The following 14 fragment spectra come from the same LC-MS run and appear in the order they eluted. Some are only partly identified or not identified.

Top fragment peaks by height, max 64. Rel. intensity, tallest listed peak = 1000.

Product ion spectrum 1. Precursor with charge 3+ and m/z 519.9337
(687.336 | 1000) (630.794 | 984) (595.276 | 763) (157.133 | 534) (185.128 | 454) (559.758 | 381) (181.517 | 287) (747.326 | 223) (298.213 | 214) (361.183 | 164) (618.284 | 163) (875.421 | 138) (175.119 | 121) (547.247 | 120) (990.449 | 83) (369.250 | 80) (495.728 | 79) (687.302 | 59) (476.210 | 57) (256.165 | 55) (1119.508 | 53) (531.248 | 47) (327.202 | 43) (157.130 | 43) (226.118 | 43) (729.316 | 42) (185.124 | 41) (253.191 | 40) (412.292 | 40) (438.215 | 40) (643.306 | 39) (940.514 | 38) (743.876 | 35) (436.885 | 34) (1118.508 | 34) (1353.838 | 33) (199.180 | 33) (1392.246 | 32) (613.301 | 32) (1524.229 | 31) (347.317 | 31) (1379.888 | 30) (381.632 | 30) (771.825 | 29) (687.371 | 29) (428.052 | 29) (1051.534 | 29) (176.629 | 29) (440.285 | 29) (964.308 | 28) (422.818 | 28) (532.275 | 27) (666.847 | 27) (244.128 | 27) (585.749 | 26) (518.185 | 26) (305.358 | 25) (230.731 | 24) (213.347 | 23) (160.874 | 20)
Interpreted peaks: y1 +R (175.119) | y3 +AD (361.183) | y4 +D (476.210) | y5 +A (547.247) | y6 +A (618.284) | y7 +E (747.326) | y8 +K (875.421) | y8++ (438.215) | y9 +D (990.449) | y9++ (495.728) | y10++ +A (531.248) | y11 +G (1118.508) | y11++ (559.758) | y12++ +A (595.276) | y13++ +A (630.794) | y14++ +L (687.336) | y15++ +L (743.876) | b2 +AL (185.128) | b3 +L (298.213) | b4 +A (369.250) | b5 +A (440.285) | b10 (940.514) | y7-H2O (729.316) | a2 (157.133) | a5 (412.292) | int DK (244.128) | int LAA (256.165)
Proposed peptides:
  ALLAAGADKEAADADR (99%)

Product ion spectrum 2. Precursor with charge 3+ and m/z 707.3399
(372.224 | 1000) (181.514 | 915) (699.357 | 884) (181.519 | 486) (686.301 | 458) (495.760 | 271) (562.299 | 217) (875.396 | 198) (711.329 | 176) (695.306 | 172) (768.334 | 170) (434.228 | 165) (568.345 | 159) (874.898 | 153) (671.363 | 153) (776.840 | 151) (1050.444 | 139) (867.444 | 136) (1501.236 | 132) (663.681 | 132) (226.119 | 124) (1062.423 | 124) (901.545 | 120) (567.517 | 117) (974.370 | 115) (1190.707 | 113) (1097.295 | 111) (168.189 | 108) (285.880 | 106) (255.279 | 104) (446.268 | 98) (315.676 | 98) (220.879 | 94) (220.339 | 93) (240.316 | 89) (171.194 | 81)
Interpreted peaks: y4 (372.224) | y6 +PV (568.345) | y13++ (711.329) | b4 (562.299) | b5 +H (699.357) | b7 +PA (867.444) | b7++ (434.228) | b11++ (695.306) | b12++ +Y (776.840) | b14++ +PV (874.898) | b11-H2O++ (686.301) | a5 (671.363) | int PGA (226.119) | b14++ iso1 (875.396)
Proposed peptides:
  RLEYHPAC[+57.0215]C[+57.0215]TTYPVPGAK (90%)

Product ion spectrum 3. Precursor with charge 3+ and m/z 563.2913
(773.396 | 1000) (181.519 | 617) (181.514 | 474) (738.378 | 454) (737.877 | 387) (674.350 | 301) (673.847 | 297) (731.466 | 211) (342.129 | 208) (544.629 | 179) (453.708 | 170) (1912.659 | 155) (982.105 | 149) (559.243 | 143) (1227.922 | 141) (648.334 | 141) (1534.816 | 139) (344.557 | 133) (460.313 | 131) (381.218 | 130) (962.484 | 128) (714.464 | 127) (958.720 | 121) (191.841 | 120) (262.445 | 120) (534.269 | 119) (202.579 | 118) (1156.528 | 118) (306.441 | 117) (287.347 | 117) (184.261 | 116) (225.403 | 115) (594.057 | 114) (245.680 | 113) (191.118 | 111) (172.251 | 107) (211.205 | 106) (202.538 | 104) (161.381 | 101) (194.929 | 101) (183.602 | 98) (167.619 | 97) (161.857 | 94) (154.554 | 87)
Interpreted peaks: y6 (648.334) | y12++ (673.847) | y13++ +Q (737.877) | y14++ +A (773.396) | y12++ iso1 (674.350) | y13++ iso1 (738.378)
Proposed peptides:
  AAAQSRPNMLFAEGPK (90%)

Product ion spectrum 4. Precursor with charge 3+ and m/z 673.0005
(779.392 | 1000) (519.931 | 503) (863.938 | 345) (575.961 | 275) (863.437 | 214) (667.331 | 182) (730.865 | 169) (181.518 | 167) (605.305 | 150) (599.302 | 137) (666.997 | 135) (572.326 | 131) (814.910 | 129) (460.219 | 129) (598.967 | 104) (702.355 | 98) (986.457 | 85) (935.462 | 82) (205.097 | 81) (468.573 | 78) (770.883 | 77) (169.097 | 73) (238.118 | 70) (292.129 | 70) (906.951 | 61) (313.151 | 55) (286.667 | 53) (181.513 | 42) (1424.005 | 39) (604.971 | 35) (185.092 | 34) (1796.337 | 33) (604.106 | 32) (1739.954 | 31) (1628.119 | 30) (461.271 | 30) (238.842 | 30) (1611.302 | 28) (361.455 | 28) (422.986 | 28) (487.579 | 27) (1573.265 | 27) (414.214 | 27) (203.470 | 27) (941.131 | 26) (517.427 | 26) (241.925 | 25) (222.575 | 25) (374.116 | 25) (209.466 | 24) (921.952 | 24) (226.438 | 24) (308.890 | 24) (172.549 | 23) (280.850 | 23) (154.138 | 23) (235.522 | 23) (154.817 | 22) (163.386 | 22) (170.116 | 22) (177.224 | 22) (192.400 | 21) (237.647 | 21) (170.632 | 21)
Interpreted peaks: y5 (572.326) | y5++ (286.667) | y13++ (702.355) | y14++ +G (730.865) | y15++ +P (779.392) | y16++ +A (814.910) | y17++ +P (863.437) | y17+++ (575.961) | y18++ +S (906.951) | y18+++ (604.971) | y19++ +G (935.462) | b2 +FG (205.097) | b3 +S (292.129) | b5 +PA (460.219) | y15-NH3++ (770.883) | precursor-H2O+++ (666.997) | precursor-NH3+++ (667.331) | int PA (169.097) | int SP (185.092) | int GSPA (313.151) | y17++ iso1 (863.938)
Proposed peptides:
  FGSPAPGPGTYNLADSGPRR (90%)

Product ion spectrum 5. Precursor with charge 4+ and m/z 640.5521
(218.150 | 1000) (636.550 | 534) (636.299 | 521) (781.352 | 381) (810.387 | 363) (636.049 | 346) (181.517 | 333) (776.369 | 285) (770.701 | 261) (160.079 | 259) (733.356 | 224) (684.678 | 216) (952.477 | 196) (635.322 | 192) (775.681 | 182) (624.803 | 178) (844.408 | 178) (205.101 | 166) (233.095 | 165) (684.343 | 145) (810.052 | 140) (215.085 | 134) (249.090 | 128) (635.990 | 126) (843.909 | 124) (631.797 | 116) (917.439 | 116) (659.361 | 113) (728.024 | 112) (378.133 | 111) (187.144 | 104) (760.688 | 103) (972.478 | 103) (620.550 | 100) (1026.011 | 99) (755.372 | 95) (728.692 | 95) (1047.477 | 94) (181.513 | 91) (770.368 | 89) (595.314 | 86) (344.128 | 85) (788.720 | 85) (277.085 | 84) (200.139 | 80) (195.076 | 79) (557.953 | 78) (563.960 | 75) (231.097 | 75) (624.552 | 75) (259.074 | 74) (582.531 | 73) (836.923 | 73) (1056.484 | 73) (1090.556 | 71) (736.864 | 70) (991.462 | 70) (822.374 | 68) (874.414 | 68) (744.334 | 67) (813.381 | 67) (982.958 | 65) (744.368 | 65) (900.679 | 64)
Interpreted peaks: y2 +AK (218.150) | y9 (1090.556) | y10++ +V (595.314) | y11++ +K (659.361) | y16++ (952.477) | y16+++ (635.322) | y17++ +F (1026.011) | y17+++ (684.343) | y18+++ +M[+15.9949] (733.356) | y19+++ +E (776.369) | y19++++ (582.531) | y20+++ +T (810.052) | b2 +MT (233.095) | b19+++ (781.352) | y2-H2O (200.139) | b2-H2O (215.085) | b3-H2O (344.128) | a2 (205.101) | precursor-CH4SO++++ (624.552) | precursor-H2O++++ (636.049) | precursor-NH3++++ (636.299) | int TE (231.097) | int EM[+15.9949]-CO (249.090) | int EM[+15.9949]-H2O (259.074) | int EM[+15.9949] (277.085) | int TEM[+15.9949] (378.133) | precursor-CH4SO++++ iso1 (624.803) | precursor-NH3++++ iso1 (636.550) | y17+++ iso1 (684.678) | y20+++ iso1 (810.387)
Proposed peptides:
  MTEM[+15.9949]FSQQNEKVEFERPVDAK (80%)
  M[+15.9949]TEMFSQQNEKVEFERPVDAK (10%)

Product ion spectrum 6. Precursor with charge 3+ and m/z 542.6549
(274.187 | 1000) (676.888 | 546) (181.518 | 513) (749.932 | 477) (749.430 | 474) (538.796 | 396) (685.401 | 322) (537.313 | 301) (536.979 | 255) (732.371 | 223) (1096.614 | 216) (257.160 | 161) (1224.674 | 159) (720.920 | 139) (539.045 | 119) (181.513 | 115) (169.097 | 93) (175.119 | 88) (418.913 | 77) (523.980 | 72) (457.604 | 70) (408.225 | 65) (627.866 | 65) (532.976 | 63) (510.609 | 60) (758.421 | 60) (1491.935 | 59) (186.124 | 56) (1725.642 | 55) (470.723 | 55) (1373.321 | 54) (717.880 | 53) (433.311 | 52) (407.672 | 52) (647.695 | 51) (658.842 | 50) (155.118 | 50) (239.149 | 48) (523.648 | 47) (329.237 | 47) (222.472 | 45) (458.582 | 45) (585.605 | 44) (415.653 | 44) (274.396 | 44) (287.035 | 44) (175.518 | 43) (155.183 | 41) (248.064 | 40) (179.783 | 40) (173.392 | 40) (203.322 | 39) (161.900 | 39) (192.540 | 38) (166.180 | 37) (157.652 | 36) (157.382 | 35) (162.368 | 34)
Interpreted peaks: y1 +R (175.119) | y2 +V (274.187) | y12++ (685.401) | y13++ +A (720.920) | y14++ +G (749.430) | b2 +KG (186.124) | b3 +A (257.160) | b8 (758.421) | b13++ (676.888) | y11-H2O++ (627.866) | b2-NH3 (169.097) | b3-H2O (239.149) | precursor-NH3+++ (536.979) | precursor-NH3+++ iso1 (537.313) | y14++ iso1 (749.932)
Proposed peptides:
  KGAPSGFILPIRDVR (90%)

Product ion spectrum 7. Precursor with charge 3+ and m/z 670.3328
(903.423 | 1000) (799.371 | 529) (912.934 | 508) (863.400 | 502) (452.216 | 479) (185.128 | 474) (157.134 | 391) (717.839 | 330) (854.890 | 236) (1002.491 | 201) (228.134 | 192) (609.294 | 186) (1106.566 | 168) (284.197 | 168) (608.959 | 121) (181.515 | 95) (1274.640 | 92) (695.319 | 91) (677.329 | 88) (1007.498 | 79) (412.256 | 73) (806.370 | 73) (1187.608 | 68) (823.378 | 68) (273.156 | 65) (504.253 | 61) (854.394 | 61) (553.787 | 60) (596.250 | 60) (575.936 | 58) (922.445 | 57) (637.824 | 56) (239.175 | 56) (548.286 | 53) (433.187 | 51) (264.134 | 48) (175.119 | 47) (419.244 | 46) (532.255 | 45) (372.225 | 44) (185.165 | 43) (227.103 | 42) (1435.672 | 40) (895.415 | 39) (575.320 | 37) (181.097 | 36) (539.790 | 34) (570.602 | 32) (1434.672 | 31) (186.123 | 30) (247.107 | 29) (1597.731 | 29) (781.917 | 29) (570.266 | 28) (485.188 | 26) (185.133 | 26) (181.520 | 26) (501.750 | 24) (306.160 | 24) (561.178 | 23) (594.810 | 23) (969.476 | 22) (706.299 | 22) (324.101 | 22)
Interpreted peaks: y1 +R (175.119) | y2 +M (306.160) | y3 +I (419.244) | y4 +E (548.286) | y5 +E (677.329) | y6 +E (806.370) | y7 +P (903.423) | y7++ (452.216) | y8 +V (1002.491) | y8++ (501.750) | y10 +GK (1187.608) | y11 +S (1274.640) | y11++ (637.824) | y12 +C[+57.0215] (1434.672) | y12++ (717.839) | y13 +Y (1597.731) | y13++ (799.371) | y14++ +Q (863.400) | y14+++ (575.936) | y15++ +V (912.934) | y15+++ (608.959) | y16++ +L (969.476) | b2 +AL (185.128) | b3 +V (284.197) | b4 +Q (412.256) | b5 +Y (575.320) | b9 (1007.498) | b9++ (504.253) | b10 +V (1106.566) | b10++ (553.787) | y14-H2O++ (854.394) | y14-NH3++ (854.890) | a2 (157.134) | int GK (186.123) | int PE (227.103) | int VQ (228.134) | int SGK (273.156) | int YC[+57.0215] (324.101) | int SGKV (372.225) | int C[+57.0215]SGK (433.187) | int PEEE (485.188) | y15+++ iso1 (609.294) | y12 iso1 (1435.672)
Proposed peptides:
  ALVQYC[+57.0215]SGKVPEEEIMR (99%)

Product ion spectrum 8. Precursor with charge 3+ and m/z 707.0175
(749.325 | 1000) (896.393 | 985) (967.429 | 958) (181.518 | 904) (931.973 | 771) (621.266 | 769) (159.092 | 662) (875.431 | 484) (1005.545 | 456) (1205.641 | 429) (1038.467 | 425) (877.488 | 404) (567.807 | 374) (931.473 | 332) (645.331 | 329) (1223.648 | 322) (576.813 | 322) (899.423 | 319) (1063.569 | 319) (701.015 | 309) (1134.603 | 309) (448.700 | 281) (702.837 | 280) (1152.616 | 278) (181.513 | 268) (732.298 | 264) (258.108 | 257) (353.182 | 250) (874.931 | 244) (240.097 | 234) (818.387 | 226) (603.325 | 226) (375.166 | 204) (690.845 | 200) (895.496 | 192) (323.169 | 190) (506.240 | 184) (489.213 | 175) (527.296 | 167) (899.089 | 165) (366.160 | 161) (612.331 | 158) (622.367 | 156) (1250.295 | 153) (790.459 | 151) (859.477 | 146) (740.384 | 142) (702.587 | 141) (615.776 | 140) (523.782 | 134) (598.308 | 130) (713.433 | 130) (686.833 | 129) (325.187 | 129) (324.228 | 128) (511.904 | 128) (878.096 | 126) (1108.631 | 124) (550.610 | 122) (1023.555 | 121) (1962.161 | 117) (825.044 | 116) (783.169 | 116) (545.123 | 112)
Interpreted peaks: y4 (506.240) | y5 +D (621.266) | y6 +Q (749.325) | y6++ (375.166) | y7 +F (896.393) | y7++ (448.700) | y8 +A (967.429) | y9 +A (1038.467) | y14++ (818.387) | y15++ +I (874.931) | y16++ +I (931.473) | b2 +EQ (258.108) | b8 (895.496) | b10 +WA (1152.616) | b10++ (576.813) | b11 +A (1223.648) | b11++ (612.331) | y4-NH3 (489.213) | y6-NH3 (732.298) | y6-H2O++ (366.160) | b2-H2O (240.097) | b3-H2O (353.182) | b5-H2O (622.367) | b7-H2O (790.459) | b8-H2O (877.488) | b9-H2O (1063.569) | b10-H2O (1134.603) | b10-H2O++ (567.807) | b11-H2O (1205.641) | b11-H2O++ (603.325) | precursor-H2O+++ (701.015) | immonium W (159.092) | y15++ iso1 (875.431)
Proposed peptides:
  EQIIRPASWAAFQDQC[+57.0215]AK (99%)

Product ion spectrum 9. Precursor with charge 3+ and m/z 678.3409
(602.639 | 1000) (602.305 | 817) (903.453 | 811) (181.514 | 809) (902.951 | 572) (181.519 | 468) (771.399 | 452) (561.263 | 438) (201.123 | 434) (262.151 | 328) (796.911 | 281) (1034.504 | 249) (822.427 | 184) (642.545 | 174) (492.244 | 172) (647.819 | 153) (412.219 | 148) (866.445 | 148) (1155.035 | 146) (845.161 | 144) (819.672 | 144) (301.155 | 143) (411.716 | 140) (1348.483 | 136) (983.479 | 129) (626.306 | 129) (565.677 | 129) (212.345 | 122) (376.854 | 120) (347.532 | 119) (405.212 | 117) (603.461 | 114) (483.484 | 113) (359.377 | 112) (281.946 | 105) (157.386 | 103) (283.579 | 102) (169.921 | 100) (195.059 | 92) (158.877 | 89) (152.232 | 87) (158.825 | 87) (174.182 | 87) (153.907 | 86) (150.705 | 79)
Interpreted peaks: y2 +SR (262.151) | y5 +PSD (561.263) | y7 +PL (771.399) | y9 +PD (983.479) | y9++ (492.244) | y14++ (796.911) | y16++ +PD (902.951) | y16+++ (602.305) | a2 (201.123) | int PDAWR (626.306) | y16+++ iso1 (602.639) | y16++ iso1 (903.453)
Proposed peptides:
  EVPDAWRPVPDPLPSDSR (90%)

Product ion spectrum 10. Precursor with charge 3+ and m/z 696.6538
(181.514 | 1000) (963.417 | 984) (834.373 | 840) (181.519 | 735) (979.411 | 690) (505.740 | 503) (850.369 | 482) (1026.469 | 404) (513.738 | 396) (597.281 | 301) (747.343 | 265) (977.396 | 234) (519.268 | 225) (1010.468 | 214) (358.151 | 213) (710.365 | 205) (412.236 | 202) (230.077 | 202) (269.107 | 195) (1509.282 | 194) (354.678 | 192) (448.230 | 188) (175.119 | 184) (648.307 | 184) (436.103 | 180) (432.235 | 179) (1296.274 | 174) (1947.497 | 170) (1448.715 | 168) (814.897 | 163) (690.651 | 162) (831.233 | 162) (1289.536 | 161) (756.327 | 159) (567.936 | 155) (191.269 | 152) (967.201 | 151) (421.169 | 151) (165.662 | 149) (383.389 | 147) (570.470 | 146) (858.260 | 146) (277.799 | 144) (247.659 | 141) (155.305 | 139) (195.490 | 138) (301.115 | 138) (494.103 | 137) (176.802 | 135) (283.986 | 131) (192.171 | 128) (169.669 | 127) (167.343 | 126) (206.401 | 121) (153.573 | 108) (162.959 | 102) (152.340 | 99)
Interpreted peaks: y1 +R (175.119) | y3 +AW[+15.9949] (448.230) | y4 +A (519.268) | y5 +E (648.307) | y7 +SD (850.369) | y8 +E (979.411) | b2 +MH (269.107) | b6 (597.281) | b7 +L (710.365) | b10 +AND (1010.468) | b10++ (505.740) | y11-H2O (1289.536) | precursor-H2O+++ (690.651) | int AND (301.115)
Proposed peptides:
  MHALGSLANDVESDEAAW[+15.9949]R (99%)

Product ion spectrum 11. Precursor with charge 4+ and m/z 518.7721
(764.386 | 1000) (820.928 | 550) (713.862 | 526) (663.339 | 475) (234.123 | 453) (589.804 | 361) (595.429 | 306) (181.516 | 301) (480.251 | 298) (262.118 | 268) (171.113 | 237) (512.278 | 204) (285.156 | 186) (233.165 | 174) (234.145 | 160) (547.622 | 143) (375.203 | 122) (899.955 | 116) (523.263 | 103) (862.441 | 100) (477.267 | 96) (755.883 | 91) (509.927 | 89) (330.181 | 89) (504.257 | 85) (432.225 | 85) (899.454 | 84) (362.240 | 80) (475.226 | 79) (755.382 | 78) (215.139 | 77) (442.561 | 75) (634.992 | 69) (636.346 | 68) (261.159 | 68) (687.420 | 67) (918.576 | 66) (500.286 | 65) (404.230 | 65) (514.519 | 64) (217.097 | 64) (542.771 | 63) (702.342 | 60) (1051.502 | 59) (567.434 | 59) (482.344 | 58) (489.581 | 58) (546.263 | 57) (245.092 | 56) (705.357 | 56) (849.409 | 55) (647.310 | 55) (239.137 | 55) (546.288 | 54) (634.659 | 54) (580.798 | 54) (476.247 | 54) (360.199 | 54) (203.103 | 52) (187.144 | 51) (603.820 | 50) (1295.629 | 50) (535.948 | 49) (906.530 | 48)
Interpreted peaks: y2 +SK (234.145) | y3 +K (362.240) | y4 +D (477.267) | y4++ (239.137) | y9++ (546.288) | y10++ +S (589.804) | y11++ +F (663.339) | y11+++ (442.561) | y12++ +T (713.862) | y12+++ (476.247) | y13++ +T (764.386) | y13+++ (509.927) | y14++ +I (820.928) | y14+++ (547.622) | y16+++ +NF (634.659) | b2 +GL (171.113) | b3 +N (285.156) | b4 +F (432.225) | y10-H2O++ (580.798) | y13-H2O++ (755.382) | a4 (404.230) | precursor-NH3++++ (514.519) | int IT-CO (187.144) | int TT (203.103) | int IT (215.139) | int FI-CO (233.165) | int NF-CO (234.123) | int FI (261.159) | int NF (262.118) | int LNF (375.203) | int LRTE (500.286) | y16+++ iso1 (634.992) | y13-H2O++ iso1 (755.883)
Proposed peptides:
  GLNFITTFSLRTEDDKSK (99%)
Probably mixed in: RLLVIPPELGYGAR, 3+, precursor 518.64. Ions: b4 (482.344) | y5 (523.263) | b5 (595.429) | y6 (636.346) | y8 (862.441) | b8 (918.576)

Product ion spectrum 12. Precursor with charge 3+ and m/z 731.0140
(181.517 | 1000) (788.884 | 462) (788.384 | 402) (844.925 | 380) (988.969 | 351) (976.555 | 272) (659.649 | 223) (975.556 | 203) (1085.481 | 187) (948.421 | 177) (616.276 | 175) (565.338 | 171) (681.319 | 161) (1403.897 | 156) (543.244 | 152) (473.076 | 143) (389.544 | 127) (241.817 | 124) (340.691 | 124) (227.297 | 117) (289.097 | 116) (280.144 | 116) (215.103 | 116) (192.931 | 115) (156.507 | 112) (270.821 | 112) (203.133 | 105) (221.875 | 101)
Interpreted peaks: y8 (948.421) | y9 +H (1085.481) | y9++ (543.244) | y11++ +YL (681.319) | y13++ +LT (788.384) | y14++ +L (844.925) | y16++ +C[+57.0215]Q (988.969) | y16+++ (659.649) | b2 +VD (215.103) | b5 +C[+57.0215]QL (616.276) | y13++ iso1 (788.884)
Proposed peptides:
  VDC[+57.0215]QLLTYLHEENALGC[+57.0215]R (90%)

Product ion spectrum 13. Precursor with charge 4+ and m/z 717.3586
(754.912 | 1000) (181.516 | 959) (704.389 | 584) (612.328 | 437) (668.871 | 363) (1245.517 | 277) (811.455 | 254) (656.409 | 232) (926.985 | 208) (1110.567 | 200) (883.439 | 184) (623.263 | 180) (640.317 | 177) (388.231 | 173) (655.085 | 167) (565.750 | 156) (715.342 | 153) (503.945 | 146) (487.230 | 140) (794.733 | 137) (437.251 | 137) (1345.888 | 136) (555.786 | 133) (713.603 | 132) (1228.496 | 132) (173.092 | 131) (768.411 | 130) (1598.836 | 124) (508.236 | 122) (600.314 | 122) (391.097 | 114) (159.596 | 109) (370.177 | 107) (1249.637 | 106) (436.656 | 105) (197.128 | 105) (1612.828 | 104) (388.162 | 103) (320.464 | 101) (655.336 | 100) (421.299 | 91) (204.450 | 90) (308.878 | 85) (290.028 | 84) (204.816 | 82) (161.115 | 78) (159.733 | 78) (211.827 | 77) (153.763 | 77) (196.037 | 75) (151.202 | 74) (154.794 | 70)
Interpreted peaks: y4 (388.231) | y6 +HD (640.317) | y7 +K (768.411) | y8 +D (883.439) | y10 +NI (1110.567) | y10++ (555.786) | y11++ +L (612.328) | y12++ +I (668.871) | y13++ +A (704.389) | y14++ +T (754.912) | y15++ +I (811.455) | b3 +YSH (388.162) | b4 +V (487.230) | b5 +L (600.314) | b6 +D (715.342) | b8++ +WN (508.236) | b9++ +D (565.750) | b10 +D (1245.517) | b10++ (623.263) | b10-NH3 (1228.496) | int TA (173.092) | int SHVL (437.251)
Proposed peptides:
  YSHVLDWNDDITAILNIDKHDGGVR (99%)

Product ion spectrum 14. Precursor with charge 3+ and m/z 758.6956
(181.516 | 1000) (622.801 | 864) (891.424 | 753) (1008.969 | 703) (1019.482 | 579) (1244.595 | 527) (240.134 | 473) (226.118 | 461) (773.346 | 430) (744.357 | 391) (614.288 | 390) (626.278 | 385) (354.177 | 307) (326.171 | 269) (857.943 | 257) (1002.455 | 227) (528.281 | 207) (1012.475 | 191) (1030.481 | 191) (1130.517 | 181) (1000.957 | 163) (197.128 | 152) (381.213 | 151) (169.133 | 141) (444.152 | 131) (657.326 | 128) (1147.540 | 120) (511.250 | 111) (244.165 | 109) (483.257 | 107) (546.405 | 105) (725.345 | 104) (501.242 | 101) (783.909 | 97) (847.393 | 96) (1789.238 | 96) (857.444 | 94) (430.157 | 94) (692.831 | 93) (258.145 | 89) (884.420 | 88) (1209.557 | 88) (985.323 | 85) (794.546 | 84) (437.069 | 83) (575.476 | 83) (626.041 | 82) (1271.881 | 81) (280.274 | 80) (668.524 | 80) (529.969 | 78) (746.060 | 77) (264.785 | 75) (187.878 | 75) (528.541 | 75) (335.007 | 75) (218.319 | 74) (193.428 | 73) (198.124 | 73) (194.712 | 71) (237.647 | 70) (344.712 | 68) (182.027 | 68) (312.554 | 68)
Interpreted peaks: y3 +SFK (381.213) | y4 +F (528.281) | y5 +E (657.326) | y6 +S (744.357) | y7 +F (891.424) | y8 +Q (1019.482) | y9 +Q (1147.540) | y10 +P (1244.595) | y10++ (622.801) | y18++ (1008.969) | b3 +GTV (258.145) | b11 (1030.481) | y4-NH3 (511.250) | y8-NH3 (1002.455) | y8-H2O++ (501.242) | y9-NH3 (1130.517) | y10-NH3++ (614.288) | b3-H2O (240.134) | b11-H2O (1012.475) | int VP-CO (169.133) | int VP (197.128) | int PQ-CO (198.124) | int PQ (226.118) | int PVE (326.171) | int PQQ (354.177)
Proposed peptides:
  GTVPVEGGADFPQQFSEFSFK (90%)

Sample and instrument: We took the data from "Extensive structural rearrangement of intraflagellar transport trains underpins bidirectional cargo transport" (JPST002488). Material from Chlamydomonas reinhardtii was analysed. Recorded for this sample: strain: CC-4422 (dhc1b-3, mt+); genotype: dhc1b-3 temperature-sensitive dynein-2 heavy chain mutant; material: cilia; treatment: 34 °C for 10 hours, in situ DSSO cross-linking; medium: Tris-acetate-phosphate (TAP); extract: DSSO cross-linked peptides, size exclusion chromatography fraction; fraction: SEC C4. The peptides come from proteins digested with trypsin. The instrument was Orbitrap Eclipse.